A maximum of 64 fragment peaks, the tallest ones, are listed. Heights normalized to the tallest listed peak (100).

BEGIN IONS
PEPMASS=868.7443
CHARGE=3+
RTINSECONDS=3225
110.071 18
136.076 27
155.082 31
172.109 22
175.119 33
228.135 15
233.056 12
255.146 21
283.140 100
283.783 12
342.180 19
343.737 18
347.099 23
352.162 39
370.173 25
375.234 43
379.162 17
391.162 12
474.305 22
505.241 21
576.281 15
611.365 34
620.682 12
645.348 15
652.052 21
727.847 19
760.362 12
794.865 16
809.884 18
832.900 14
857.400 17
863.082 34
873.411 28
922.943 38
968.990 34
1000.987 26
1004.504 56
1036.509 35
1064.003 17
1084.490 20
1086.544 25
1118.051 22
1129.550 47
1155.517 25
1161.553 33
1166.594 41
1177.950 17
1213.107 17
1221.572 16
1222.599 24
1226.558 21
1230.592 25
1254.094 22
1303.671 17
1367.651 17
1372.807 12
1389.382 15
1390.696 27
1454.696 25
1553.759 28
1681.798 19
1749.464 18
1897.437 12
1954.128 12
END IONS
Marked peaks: 110.071 = immonium H | 136.076 = immonium Y | 155.082 = b2 | 175.119 = y1 | 228.135 = internal VQ | 255.146 = a3 | 283.140 = b3 | 342.180 = a4 | 352.162 = b4-H2O | 370.173 = b4 | 375.234 = y3 | 379.162 = internal QSY | 474.305 = y4 | 611.365 = y5 | 727.847 = y12++ | 760.362 = b8 | 863.082 = precursor-NH3+++ | 873.411 = y14++ | 922.943 = y15++ | 968.990 = y17-CH4SO++ | 1000.987 = y17++ | 1004.504 = y18-CH4SO++ | 1036.509 = y18++ | 1118.051 = y19++ | 1129.550 = y20-CH4SO++ | 1161.553 = y20++ | 1166.594 = y10-CH4SO | 1230.592 = y10 | 1254.094 = y22++ | 1367.651 = y11 | 1454.696 = y12 | 1553.759 = y13-CH4SO | 1681.798 = y14-CH4SO
Shortlist:
1. PGQSYAGVVQYSHSQM[Oxidation]QEHVSLR - 99%
Molecular formula: C111H170N34O37S
Mass error: -2.9 ppm
Explained intensity: 65%
Bonds covered: 15 of 22
Protein: Collagen alpha-1(VI) chain (COL6A1, P12109)
Protein positions: 655-677
Protein's organism: Homo sapiens
Residues the ladder does not order: G7-V8, Q10-Y11, S14-E18, S21-L22

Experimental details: The sample was prepared from Homo sapiens. Conditions of this sample: clinical group: histologically normal; time: adult; material: prostate; extract: SDS-PAGE gel protein fractionation; method: gel fractionation, LTQ Orbitrap Elite; fraction: 06. Fragmentation used: HCD.